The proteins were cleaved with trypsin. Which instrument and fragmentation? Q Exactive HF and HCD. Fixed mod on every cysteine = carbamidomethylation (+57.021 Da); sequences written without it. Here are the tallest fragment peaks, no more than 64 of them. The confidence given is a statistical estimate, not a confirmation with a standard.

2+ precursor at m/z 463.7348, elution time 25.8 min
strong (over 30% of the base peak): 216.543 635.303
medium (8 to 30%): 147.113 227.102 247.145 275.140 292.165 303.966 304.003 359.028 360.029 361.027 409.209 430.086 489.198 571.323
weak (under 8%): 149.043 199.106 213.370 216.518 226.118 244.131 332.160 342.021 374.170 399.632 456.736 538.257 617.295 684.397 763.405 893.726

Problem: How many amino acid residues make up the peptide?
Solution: The peptide is 7 residues long.

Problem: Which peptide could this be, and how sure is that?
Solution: YKPEFDK (confidence 99%)

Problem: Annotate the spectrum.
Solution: 147.113 y1; 409.209 y3; 538.257 y4; 635.303 y5; 763.405 y6; 292.165 b2; 244.131 y2-H2O; 617.295 y5-H2O; 275.140 b2-NH3; 374.170 int PEF; 489.198 int PEFD

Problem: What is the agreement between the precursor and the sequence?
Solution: From the calculated m/z, 463.7345, an error of +0.6 ppm follows.

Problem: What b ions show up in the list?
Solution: b2.